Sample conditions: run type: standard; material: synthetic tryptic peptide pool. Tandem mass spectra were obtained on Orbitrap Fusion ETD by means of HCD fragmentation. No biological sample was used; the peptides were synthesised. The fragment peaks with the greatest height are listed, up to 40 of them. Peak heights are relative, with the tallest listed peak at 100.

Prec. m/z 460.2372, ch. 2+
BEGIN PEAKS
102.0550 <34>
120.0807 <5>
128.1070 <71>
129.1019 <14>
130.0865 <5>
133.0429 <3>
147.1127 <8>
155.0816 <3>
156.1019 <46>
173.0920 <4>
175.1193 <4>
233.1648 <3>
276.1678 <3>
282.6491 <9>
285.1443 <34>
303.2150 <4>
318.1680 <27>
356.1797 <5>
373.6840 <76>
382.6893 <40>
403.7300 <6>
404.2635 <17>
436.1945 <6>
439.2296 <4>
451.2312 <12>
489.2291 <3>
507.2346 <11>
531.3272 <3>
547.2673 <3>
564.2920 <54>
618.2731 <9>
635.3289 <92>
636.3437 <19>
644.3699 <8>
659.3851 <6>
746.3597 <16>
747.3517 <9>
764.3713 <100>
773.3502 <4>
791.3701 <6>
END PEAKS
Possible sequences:
1) (+42.01)-LEAC(+57.02)TRK - very likely
Chemical formula: C37H66N12O13S; Mass error: +0.6 ppm; Cleavages seen: 6 of 6; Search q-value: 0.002
Annotation:
* 147.1127 = y1
* 303.2150 = y2
* 404.2635 = y3
* 564.2920 = y4
* 282.6491 = y4^2
* 635.3289 = y5
* 318.1680 = y5^2
* 764.3713 = y6
* 382.6893 = y6^2
* 156.1019 = b1
* 285.1443 = b2
* 356.1797 = b3
* 129.1019 = y1-H2O
* 130.0865 = y1-NH3
* 547.2673 = y4-NH3
* 746.3597 = y6-H2O
* 747.3517 = y6-NH3
* 373.6840 = y6-H2O^2
* 128.1070 = a1
* 451.2312 = precursor-H2O^2
* 102.0550 = immonium E
* 133.0429 = immonium C(cam)